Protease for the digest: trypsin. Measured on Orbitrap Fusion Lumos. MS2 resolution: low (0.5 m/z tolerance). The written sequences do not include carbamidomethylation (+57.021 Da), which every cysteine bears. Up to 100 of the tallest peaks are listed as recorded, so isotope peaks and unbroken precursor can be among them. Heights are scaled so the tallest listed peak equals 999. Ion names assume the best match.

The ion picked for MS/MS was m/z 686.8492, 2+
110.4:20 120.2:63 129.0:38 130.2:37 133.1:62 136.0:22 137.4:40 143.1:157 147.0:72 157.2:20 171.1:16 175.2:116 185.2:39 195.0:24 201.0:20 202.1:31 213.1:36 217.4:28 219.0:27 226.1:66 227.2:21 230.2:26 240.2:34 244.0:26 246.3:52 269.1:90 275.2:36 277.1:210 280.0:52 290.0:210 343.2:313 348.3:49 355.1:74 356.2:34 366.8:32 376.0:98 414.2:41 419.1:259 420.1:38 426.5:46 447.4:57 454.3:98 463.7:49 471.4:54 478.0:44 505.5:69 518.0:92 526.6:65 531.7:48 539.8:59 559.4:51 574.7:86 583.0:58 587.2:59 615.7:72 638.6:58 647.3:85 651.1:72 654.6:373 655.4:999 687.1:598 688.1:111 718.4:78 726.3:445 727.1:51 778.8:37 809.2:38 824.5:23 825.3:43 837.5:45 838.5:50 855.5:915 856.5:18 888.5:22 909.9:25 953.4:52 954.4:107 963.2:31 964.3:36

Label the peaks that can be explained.
143.1: b2
157.2: y1-18
175.2: y1
246.3: y2
290.0: b3
343.2: y3
419.1: b4
420.1: b4 isotope
454.3: y4-17
471.4: y4
518.0: b5
647.3: b6
655.4: y6
718.4: b7
726.3: y7
837.5: y8-18
855.5: y8
856.5: y8 isotope
954.4: y9

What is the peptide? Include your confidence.
  AAM[Oxidation]EVEAPSKPAR (0.99)

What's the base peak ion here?
The ion y6 gives the peak at m/z 655.4; it corresponds to the last 6 residues (PSKPAR), charge 1+.

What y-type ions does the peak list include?
y1, y2, y3, y4, y6, y7, y8 and y9.